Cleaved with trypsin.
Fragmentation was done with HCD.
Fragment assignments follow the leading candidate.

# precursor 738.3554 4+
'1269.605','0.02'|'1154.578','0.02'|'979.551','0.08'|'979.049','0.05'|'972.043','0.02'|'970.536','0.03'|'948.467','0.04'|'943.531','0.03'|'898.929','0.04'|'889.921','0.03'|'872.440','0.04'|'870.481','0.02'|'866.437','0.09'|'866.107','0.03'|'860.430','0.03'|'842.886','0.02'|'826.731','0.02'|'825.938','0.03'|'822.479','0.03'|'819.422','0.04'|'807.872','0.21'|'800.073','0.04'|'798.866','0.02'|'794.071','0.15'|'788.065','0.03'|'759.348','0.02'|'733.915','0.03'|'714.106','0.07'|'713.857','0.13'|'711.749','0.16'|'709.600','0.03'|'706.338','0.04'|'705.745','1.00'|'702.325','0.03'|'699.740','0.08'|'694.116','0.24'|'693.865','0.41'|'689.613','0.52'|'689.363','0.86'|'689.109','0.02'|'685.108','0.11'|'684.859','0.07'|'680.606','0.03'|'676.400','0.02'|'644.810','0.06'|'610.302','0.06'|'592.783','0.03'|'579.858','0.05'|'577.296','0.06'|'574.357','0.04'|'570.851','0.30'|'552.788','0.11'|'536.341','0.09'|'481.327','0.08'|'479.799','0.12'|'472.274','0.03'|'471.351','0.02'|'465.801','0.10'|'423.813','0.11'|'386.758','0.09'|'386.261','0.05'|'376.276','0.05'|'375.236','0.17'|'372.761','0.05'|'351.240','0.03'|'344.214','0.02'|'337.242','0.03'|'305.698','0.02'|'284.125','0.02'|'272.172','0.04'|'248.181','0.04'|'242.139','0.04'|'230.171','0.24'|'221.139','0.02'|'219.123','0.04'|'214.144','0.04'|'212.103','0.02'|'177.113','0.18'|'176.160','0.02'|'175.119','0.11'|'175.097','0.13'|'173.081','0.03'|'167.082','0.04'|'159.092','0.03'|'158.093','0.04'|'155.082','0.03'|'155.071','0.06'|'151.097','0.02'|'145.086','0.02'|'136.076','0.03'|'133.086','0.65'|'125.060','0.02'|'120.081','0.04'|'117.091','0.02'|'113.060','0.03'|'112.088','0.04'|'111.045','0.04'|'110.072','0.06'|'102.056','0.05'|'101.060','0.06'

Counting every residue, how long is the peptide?
Number of residues: 20.

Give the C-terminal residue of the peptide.
R, that is, arginine.

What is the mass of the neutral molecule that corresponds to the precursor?
Evaluating 4 × (m/z − 1.00728) gives 2949.392 Da.

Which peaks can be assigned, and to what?
- immonium E, 102.056
- immonium R-17, 112.088
- y1-17, 158.093
- immonium W, 159.092
- y1, 175.119
- intact tag, 230.171
- b2^2, 351.240
- y3, 375.236
- b3^2, 386.758
- b4^2, 479.799
- b5^2, 536.341
- y9^2, 552.788
- b6-98^2, 570.851
- y5, 577.296
- y10^2, 610.302
- y11-98^2, 644.810
- b8-98^2, 676.400
- y12-98^2, 702.325
- y6, 706.338
- precursor-98^4, 713.857
- precursor-98^4 iso1, 714.106
- b9-98^2, 733.915
- y13-98^2, 759.348
- y14-98^2, 807.872
- y7, 819.422
- y8, 948.467

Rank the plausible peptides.
(tmt)-K(tmt)NAWLS(ph)PNDS(ph)DRELESDLSR
Confidence in the match: very high, 99%

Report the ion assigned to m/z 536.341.
m/z 536.341 represents b5^2, namely the first 5 residues (KNAWL), charge 2+.

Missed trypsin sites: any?
It contains 2, located after K1 and R12.

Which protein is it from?
Protein unc-13 homolog C (Unc13c, Q8K0T7), residues 441 to 460.

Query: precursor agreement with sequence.
Calculation gives m/z 738.3492, hence an error of +8.4 ppm.